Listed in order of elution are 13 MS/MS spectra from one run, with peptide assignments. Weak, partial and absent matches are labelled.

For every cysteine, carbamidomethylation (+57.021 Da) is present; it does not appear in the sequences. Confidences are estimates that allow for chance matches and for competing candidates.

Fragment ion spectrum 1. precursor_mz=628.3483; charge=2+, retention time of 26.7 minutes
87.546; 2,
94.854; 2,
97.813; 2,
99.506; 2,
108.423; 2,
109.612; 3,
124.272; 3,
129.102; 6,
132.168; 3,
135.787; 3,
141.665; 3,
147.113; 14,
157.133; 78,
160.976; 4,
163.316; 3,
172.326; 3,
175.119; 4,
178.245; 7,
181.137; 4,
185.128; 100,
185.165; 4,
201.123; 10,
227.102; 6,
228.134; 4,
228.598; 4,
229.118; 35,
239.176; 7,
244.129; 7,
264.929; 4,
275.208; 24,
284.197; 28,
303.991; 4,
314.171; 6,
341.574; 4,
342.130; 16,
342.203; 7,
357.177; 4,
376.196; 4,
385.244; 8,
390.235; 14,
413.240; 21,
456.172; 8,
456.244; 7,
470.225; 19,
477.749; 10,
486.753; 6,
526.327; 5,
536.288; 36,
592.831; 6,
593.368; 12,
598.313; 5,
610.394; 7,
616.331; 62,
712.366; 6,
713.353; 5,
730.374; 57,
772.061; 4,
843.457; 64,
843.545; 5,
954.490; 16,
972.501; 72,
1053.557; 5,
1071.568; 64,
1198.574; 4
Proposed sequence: ALVEINPEDKK
Match confidence: firm
Alternative assignments: none
Theoretical neutral mass: 1254.6820 Da | Bond coverage: 9 of 10 | Stretches of unproven order: P7-E8
Fragment annotation: {"y1": 147.113, "y2": 275.208, "y3": 390.235, "y5": 616.331, "y6": 730.374, "y7": 843.457, "y8": 972.501, "y8++": 486.753, "y9": 1071.568, "y9++": 536.288, "y10++": 592.831, "b2": 185.128, "b3": 284.197, "b4": 413.240, "b5": 526.327, "y1-H2O": 129.102, "y6-H2O": 712.366, "y6-NH3": 713.353, "y6-NH3++": 357.177, "y8-H2O": 954.490, "y8-H2O++": 477.749, "y9-H2O": 1053.557, "a2": 157.133, "a4": 385.244, "internal VE-CO": 201.123, "internal PE": 227.102, "internal IN": 228.134, "internal VE": 229.118, "internal DK": 244.129, "internal PED": 342.130, "internal LVE": 342.203, "internal NPED": 456.172, "internal VEIN": 456.244, "internal PEDK": 470.225}

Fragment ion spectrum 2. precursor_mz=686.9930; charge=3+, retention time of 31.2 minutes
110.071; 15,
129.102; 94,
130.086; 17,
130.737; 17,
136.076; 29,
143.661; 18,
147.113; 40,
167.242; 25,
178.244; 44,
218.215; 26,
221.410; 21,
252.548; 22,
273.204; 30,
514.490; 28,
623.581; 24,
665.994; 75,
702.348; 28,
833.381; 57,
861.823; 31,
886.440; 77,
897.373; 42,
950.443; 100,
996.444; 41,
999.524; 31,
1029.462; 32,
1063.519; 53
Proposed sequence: RPGLM[Oxidation]YTDLVMKDM[Oxidation]NDK
Match confidence: fair
Alternative assignments: RPGLM[Oxidation]YTDLVM[Oxidation]KDMNDK - speculative
The site of the modification is ambiguous.
Fragment annotation for the first candidate: {"y1": 147.113, "y7": 897.373, "y8": 996.444, "b8": 950.443, "b9": 1063.519, "y1-H2O": 129.102, "y1-NH3": 130.086, "b8-CH4SO": 886.440, "b9-CH4SO": 999.524, "b14-H2O++": 833.381, "immonium Y": 136.076}

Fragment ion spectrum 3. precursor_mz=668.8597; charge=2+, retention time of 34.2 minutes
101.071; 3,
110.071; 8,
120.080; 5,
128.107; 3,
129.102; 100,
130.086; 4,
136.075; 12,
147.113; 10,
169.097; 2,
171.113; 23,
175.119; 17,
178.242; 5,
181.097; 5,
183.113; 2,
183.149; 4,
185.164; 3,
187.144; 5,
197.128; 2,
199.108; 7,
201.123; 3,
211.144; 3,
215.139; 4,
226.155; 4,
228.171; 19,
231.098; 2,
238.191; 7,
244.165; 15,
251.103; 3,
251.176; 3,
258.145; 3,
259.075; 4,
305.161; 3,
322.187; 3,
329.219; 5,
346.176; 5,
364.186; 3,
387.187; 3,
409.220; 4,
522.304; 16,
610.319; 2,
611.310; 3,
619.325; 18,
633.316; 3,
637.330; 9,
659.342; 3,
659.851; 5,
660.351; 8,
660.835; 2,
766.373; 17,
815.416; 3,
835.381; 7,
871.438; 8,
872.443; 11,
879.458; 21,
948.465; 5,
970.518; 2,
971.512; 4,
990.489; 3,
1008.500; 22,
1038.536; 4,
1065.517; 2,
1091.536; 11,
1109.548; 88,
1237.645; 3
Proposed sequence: VKTELEDLSFR
Match confidence: firm
Alternative assignments: none
Theoretical neutral mass: 1335.7034 Da | Bond coverage: 10 of 10 | Stretches of unproven order: none
Fragment annotation: {"y1": 175.119, "y2": 322.187, "y3": 409.220, "y4": 522.304, "y5": 637.330, "y6": 766.373, "y7": 879.458, "y8": 1008.500, "y9": 1109.548, "y10": 1237.645, "y10++": 619.325, "b2": 228.171, "b3": 329.219, "b7": 815.416, "y2-NH3": 305.161, "y8-H2O": 990.489, "y9-H2O": 1091.536, "y10-H2O++": 610.319, "b2-NH3": 211.144, "precursor-H2O++": 659.851, "precursor-NH3++": 660.351, "internal LS-H2O": 183.113, "internal LS": 201.123, "internal TE": 231.098, "immonium F": 120.080}

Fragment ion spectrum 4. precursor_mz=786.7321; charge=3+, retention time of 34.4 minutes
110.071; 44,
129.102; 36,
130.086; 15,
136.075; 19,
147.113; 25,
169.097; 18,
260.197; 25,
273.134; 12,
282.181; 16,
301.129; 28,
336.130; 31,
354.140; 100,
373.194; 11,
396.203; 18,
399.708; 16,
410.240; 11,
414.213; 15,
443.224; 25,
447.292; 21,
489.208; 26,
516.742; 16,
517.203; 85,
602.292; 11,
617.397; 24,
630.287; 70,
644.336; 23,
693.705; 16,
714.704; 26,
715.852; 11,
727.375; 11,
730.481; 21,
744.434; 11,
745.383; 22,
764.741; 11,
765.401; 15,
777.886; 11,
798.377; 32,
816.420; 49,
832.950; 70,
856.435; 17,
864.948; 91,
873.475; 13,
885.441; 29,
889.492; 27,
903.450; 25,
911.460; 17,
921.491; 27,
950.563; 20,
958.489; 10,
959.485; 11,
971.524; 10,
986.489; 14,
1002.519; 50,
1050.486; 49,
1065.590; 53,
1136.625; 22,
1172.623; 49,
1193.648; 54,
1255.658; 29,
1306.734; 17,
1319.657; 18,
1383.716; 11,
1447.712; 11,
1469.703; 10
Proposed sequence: SEHYLPAIQM[Oxidation]GIEEQRAEIK
Match confidence: firm
Alternative assignments: none
Theoretical neutral mass: 2357.1685 Da | Bond coverage: 14 of 19 | Stretches of unproven order: S1-E2, G11-I12, Q15-E18
Fragment annotation: {"y1": 147.113, "y2": 260.197, "y6": 744.434, "y7": 873.475, "y8": 1002.519, "y10": 1172.623, "y11": 1319.657, "y12": 1447.712, "y14++": 816.420, "y15++": 864.948, "y16++": 921.491, "y18+++": 714.704, "b3": 354.140, "b4": 517.203, "b5": 630.287, "b7": 798.377, "b8": 911.460, "y1-H2O": 129.102, "y1-NH3": 130.086, "y11-CH4SO": 1255.658, "y12-CH4SO": 1383.716, "y12-NH3++": 715.852, "y15-CH4SO++": 832.950, "y16-CH4SO++": 889.492, "b3-H2O": 336.130, "a4": 489.208, "a5": 602.292, "precursor-CH4SO+++": 765.401, "internal PA": 169.097, "internal HY-CO": 273.134, "internal LPA": 282.181, "internal HY": 301.129, "internal PAIQ": 410.240, "internal HYL": 414.213, "immonium H": 110.071, "immonium Y": 136.075}

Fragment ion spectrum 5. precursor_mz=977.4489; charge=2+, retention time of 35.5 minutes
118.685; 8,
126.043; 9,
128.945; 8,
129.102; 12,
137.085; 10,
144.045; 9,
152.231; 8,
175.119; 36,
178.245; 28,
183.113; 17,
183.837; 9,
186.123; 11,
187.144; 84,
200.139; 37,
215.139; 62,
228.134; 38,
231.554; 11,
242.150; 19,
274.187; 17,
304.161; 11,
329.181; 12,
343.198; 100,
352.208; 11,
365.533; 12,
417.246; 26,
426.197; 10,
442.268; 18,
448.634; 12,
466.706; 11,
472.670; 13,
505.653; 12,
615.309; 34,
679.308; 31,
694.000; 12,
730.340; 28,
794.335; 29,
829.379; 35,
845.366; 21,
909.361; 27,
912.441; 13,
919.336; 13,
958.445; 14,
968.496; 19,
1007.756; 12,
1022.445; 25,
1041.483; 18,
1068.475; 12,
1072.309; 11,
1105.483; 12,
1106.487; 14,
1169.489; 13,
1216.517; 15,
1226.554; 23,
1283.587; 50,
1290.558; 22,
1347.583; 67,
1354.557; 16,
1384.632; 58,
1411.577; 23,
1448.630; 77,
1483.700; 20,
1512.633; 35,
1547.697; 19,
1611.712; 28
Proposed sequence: TIQVTGGQM[Oxidation]LDDM[Oxidation]DLER
Match confidence: firm
Alternative assignments: none
Theoretical neutral mass: 1952.8819 Da | Bond coverage: 13 of 16 | Stretches of unproven order: T1-I2, G7-Q8, M13-D14
Fragment annotation: {"y1": 175.119, "y2": 304.161, "y3": 417.246, "y5": 679.308, "y6": 794.335, "y7": 909.361, "y8": 1022.445, "y9": 1169.489, "y11": 1354.557, "y12": 1411.577, "y13": 1512.633, "y14": 1611.712, "b2": 215.139, "b3": 343.198, "b4": 442.268, "y5-CH4SO": 615.309, "y6-CH4SO": 730.340, "y7-CH4SO": 845.366, "y8-CH4SO": 958.445, "y9-CH4SO": 1105.483, "y11-CH4SO": 1290.558, "y12-CH4SO": 1347.583, "y13-CH4SO": 1448.630, "y14-CH4SO": 1547.697, "a2": 187.144, "internal QVT": 329.181, "y9-CH4SO isotope": 1106.487}

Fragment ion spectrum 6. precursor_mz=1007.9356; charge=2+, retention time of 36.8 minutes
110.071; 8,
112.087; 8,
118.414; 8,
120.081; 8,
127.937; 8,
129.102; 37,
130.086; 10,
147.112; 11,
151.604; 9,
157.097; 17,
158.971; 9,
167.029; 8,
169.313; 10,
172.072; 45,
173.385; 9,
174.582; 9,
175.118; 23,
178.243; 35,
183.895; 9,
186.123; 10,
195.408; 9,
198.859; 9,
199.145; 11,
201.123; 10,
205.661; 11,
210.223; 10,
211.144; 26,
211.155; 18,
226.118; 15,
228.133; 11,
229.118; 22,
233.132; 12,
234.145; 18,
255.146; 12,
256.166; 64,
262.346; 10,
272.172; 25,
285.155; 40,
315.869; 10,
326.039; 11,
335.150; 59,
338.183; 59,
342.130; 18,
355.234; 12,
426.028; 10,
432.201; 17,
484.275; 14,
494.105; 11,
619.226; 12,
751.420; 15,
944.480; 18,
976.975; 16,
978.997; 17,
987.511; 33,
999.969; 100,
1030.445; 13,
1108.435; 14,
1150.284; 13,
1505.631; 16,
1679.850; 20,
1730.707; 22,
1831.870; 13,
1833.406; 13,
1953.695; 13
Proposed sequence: NGIPEDTSGNGGGYVFDCR
Match confidence: good
Alternative assignments: none
Theoretical neutral mass: 2013.8487 Da | Bond coverage: 5 of 18 | Stretches of unproven order: N1-G2, P4-N10, G11-D17
Fragment annotation: {"y1": 175.118, "y2": 335.150, "y9": 1030.445, "y16": 1730.707, "b2": 172.072, "b3": 285.155, "immonium R-NH3": 112.087, "immonium F": 120.081}

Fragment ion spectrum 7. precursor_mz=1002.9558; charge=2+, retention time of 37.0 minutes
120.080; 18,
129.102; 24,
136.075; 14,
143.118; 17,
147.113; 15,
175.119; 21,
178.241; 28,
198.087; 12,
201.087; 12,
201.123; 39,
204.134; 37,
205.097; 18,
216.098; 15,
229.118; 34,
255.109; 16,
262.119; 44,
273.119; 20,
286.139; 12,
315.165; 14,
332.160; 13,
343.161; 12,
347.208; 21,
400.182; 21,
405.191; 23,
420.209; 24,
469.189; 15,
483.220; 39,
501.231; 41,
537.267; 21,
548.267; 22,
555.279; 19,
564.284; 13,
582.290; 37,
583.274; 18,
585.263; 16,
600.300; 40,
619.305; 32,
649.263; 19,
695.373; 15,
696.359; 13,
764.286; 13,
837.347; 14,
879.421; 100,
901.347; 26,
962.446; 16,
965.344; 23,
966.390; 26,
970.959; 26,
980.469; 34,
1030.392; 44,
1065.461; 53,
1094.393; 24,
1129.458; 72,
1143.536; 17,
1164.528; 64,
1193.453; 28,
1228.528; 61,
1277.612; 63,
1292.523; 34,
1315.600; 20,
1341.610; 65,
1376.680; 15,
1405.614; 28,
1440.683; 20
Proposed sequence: DLGNTVIVVEHDEDM[Oxidation]M[Oxidation]R
Match confidence: firm
Alternative assignments: none
Theoretical neutral mass: 2003.8928 Da | Bond coverage: 11 of 16 | Stretches of unproven order: D1-L2, H11-D14
Fragment annotation: {"y1": 175.119, "y3": 469.189, "y7": 965.344, "y8": 1094.393, "y9": 1193.453, "y10": 1292.523, "y11": 1405.614, "b2": 229.118, "b3": 286.139, "b4": 400.182, "b5": 501.231, "b6": 600.300, "y3-CH4SO": 405.191, "y5-CH4SO": 649.263, "y6-CH4SO": 764.286, "y7-CH4SO": 901.347, "y8-CH4SO": 1030.392, "y9-CH4SO": 1129.458, "y10-CH4SO": 1228.528, "y11-CH4SO": 1341.610, "y12-CH4SO": 1440.683, "b5-H2O": 483.220, "b6-H2O": 582.290, "b6-NH3": 583.274, "b7-H2O": 695.373, "b7-NH3": 696.359, "a2": 201.123, "precursor-CH4SO++": 970.959, "internal GNT-H2O": 255.109, "internal GNT": 273.119, "internal NTV": 315.165}
Another precursor seems to contribute: FGGIDAEGNYTPYAQSEGK (2+, m/z 1002.45): y1 147.113, y2 204.134, b2 205.097, b3 262.119, y4 420.209, y5 548.267, y6 619.305, y8 879.421, y9 980.469, y10 1143.536

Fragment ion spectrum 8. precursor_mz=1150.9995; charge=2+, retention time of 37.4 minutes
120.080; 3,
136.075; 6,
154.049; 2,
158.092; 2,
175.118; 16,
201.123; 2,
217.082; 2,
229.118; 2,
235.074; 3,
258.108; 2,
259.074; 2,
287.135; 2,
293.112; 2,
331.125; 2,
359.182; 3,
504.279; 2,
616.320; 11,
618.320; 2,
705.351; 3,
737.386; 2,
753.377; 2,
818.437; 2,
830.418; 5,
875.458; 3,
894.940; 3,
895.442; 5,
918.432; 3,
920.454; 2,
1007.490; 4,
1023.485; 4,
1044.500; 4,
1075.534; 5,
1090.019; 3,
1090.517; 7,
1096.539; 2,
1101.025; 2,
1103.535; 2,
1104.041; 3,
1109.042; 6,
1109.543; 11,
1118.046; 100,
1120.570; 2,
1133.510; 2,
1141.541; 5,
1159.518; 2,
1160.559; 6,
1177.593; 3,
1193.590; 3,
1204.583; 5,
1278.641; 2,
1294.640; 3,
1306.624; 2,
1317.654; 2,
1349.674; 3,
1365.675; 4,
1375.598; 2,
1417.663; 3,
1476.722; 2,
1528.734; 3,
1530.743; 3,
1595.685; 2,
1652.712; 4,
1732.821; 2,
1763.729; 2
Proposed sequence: EVYEQGGYTDDSGFHPWTGR
Match confidence: good
Alternative assignments: none
Theoretical neutral mass: 2299.9770 Da | Bond coverage: 9 of 19 | Stretches of unproven order: E1-V2, Y3-Q5, G7-Y8, T9-D10, S12-F14, P16-G19
Fragment annotation: {"y1": 175.118, "y5": 616.320, "y6": 753.377, "y9": 1044.500, "y10": 1159.518, "y12": 1375.598, "y14": 1595.685, "y15": 1652.712, "b2": 229.118, "y1-NH3": 158.092, "y16-NH3": 1763.729, "a2": 201.123, "immonium F": 120.080, "immonium Y": 136.075}
Another precursor seems to contribute: LGFEEGERIESSM[Oxidation]ISNSIER (2+, m/z 1150.04): y4 504.279, y5 618.320, y6 705.351, y7 818.437, b8 918.432, b10 1160.559

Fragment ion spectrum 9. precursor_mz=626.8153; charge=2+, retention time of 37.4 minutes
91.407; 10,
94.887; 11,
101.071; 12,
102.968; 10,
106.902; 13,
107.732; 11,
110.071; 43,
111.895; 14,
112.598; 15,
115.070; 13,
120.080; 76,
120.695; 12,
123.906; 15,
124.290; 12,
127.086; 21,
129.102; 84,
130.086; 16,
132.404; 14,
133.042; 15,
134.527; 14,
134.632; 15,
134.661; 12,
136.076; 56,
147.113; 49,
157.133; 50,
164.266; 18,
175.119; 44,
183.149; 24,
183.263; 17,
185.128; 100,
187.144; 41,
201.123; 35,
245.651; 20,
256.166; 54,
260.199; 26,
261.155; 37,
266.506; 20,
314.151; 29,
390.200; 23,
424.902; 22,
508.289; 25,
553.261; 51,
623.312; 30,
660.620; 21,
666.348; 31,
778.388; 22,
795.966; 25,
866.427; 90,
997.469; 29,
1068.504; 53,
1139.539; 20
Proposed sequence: LAAMEALYEGGK
Match confidence: firm
Alternative assignments: none
Theoretical neutral mass: 1251.6169 Da | Bond coverage: 9 of 11 | Stretches of unproven order: E5-A6
Fragment annotation: {"y1": 147.113, "y3": 261.155, "y4": 390.200, "y5": 553.261, "y6": 666.348, "y8": 866.427, "y9": 997.469, "y10": 1068.504, "y11": 1139.539, "b2": 185.128, "b3": 256.166, "y1-H2O": 129.102, "y1-NH3": 130.086, "a2": 157.133, "immonium Y": 136.076}

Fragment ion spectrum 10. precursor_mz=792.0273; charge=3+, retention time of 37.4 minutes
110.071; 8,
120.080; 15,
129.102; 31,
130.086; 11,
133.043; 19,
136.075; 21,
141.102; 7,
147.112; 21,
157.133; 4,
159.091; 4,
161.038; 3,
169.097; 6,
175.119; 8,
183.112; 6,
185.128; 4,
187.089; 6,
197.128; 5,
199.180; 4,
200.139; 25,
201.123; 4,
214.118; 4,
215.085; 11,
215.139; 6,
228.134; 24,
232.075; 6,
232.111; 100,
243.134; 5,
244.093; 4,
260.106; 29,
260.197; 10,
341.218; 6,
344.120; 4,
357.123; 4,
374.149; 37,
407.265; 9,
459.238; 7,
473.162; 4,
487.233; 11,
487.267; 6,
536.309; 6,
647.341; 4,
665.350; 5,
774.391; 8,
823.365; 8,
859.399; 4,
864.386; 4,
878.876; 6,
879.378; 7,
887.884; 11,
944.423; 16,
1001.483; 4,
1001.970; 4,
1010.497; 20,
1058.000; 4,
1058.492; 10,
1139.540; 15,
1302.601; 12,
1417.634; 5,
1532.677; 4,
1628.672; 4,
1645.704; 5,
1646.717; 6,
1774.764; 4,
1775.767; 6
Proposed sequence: CVNIIENNDYEGCKEEFLK
Match confidence: firm
Alternative assignments: none
Theoretical neutral mass: 2373.0617 Da | Bond coverage: 14 of 18 | Stretches of unproven order: C1-V2, G12-K14
Fragment annotation: {"y1": 147.112, "y2": 260.197, "y3": 407.265, "y4": 536.309, "y5": 665.350, "y8": 1010.497, "y9": 1139.540, "y10": 1302.601, "y11": 1417.634, "y13": 1645.704, "y13++": 823.365, "y14": 1774.764, "y14++": 887.884, "y15++": 944.423, "b2": 260.106, "b3": 374.149, "b4": 487.233, "y1-H2O": 129.102, "y1-NH3": 130.086, "y5-H2O": 647.341, "y14-H2O++": 878.876, "y14-NH3++": 879.378, "b3-NH3": 357.123, "a1": 133.043, "a2": 232.111, "a4": 459.238, "internal NI-CO": 200.139, "internal VN": 214.118, "internal IE-CO": 215.139, "internal NI": 228.134, "internal IE": 243.134, "internal EN": 244.093, "internal NII": 341.218, "internal NND": 344.120, "internal ENND": 473.162, "immonium F": 120.080, "immonium Y": 136.075, "y13 isotope": 1646.717, "y14 isotope": 1775.767}

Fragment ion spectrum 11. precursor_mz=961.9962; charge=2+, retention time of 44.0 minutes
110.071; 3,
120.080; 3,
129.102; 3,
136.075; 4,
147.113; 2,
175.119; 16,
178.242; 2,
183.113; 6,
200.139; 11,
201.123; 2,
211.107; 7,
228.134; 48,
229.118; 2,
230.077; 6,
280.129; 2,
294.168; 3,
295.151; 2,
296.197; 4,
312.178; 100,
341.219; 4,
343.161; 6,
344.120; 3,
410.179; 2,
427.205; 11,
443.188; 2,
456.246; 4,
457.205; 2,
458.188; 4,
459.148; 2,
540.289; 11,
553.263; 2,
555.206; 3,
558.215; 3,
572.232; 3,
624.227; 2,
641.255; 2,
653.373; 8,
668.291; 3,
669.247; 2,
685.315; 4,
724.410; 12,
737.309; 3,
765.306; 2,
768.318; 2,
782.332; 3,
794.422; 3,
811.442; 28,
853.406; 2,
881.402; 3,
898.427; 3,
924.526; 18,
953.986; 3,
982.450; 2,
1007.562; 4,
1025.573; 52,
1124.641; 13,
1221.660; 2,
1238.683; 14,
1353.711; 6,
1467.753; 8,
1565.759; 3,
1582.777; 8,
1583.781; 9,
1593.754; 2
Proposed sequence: INIDNDNVTLSAIIDHR
Match confidence: firm
Alternative assignments: none
Theoretical neutral mass: 1921.9858 Da | Bond coverage: 15 of 16 | Stretches of unproven order: I1-N2
Fragment annotation: {"y1": 175.119, "y2": 312.178, "y3": 427.205, "y4": 540.289, "y5": 653.373, "y6": 724.410, "y7": 811.442, "y8": 924.526, "y9": 1025.573, "y10": 1124.641, "y11": 1238.683, "y12": 1353.711, "y13": 1467.753, "y14": 1582.777, "b2": 228.134, "b3": 341.219, "b4": 456.246, "b6": 685.315, "b8": 898.427, "y2-H2O": 294.168, "y2-NH3": 295.151, "y3-NH3": 410.179, "y7-NH3": 794.422, "y9-H2O": 1007.562, "y11-NH3": 1221.660, "y14-NH3": 1565.759, "b2-NH3": 211.107, "b5-NH3": 553.263, "b6-NH3": 668.291, "b7-NH3": 782.332, "b8-NH3": 881.402, "b9-NH3": 982.450, "a2": 200.139, "internal VT-H2O": 183.113, "internal VT": 201.123, "internal ID": 229.118, "internal DN": 230.077, "internal NID": 343.161, "internal NDN": 344.120, "internal NDNV": 443.188, "internal NIDN": 457.205, "internal IDND": 458.188, "internal DNDN": 459.148, "immonium H": 110.071, "y14 isotope": 1583.781}

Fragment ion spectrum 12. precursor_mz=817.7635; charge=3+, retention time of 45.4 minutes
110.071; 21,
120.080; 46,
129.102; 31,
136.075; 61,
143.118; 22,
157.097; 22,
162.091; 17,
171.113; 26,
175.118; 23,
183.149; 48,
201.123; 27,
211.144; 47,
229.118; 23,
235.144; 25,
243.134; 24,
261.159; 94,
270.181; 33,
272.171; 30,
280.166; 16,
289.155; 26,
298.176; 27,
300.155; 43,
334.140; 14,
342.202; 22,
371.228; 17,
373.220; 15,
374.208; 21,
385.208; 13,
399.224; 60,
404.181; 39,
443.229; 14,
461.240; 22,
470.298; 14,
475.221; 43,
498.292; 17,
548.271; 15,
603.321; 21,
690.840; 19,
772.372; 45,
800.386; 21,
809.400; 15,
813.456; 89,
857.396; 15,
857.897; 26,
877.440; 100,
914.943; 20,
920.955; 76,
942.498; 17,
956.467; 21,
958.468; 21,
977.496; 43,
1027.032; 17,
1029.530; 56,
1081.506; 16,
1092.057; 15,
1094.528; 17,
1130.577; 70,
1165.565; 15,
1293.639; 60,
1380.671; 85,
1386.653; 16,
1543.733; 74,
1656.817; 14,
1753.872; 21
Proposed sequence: VGIEVLSPIYSYTSEPIKNGER
Match confidence: firm
Alternative assignments: none
Theoretical neutral mass: 2450.2693 Da | Bond coverage: 17 of 21 | Stretches of unproven order: V1-G2, P16-I17, N19-E21
Fragment annotation: {"y1": 175.118, "y4": 475.221, "y5": 603.321, "y7": 813.456, "y8": 942.498, "y9": 1029.530, "y10": 1130.577, "y11": 1293.639, "y12": 1380.671, "y12++": 690.840, "y13": 1543.733, "y13++": 772.372, "y14": 1656.817, "y15": 1753.872, "y15++": 877.440, "y16++": 920.955, "y17++": 977.496, "y18++": 1027.032, "b2": 157.097, "b3": 270.181, "b4": 399.224, "b5": 498.292, "a2": 129.102, "a4": 371.228, "a5": 470.298, "internal GI-CO": 143.118, "internal GI": 171.113, "internal PI-CO": 183.149, "internal LS": 201.123, "internal PI": 211.144, "internal EV": 229.118, "internal IE": 243.134, "internal LSP-H2O": 280.166, "internal LSP": 298.176, "internal GIE": 300.155, "internal IEV": 342.202, "internal PIY": 374.208, "internal SPIY": 461.240, "immonium Y": 136.075}

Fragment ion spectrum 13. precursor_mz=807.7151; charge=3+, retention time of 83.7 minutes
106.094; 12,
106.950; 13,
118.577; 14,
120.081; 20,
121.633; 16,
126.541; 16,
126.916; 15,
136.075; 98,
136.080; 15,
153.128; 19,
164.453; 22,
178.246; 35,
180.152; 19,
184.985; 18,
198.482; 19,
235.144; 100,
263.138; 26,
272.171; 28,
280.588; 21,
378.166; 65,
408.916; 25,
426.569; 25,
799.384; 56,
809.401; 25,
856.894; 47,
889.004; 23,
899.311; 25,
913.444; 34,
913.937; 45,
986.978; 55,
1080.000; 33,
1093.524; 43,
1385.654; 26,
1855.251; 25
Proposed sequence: VYFATMNTTTQQPEDGEFTLK
Match confidence: tentative
Alternative assignments: none
Fragment annotation: {"y7": 809.401, "y19++": 1080.000, "b2": 263.138, "a2": 235.144, "internal EFT": 378.166, "immonium F": 120.081, "immonium Y": 136.075}

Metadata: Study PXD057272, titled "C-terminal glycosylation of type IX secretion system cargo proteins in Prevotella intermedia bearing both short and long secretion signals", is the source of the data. The sample comes from Prevotella intermedia ATCC 25611 = DSM 20706. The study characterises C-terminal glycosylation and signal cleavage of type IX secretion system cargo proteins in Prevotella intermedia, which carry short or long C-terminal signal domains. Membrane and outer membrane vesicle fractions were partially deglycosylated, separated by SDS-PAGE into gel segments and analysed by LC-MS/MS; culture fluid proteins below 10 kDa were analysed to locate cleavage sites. Sample conditions: strain: ATCC 25611; medium: brain-heart infusion and tryptic soy broth with hemin, vitamin K and cysteine; time: 24 h growth. Protein digestion was performed with trypsin. The measurements were made on Orbitrap Fusion Lumos.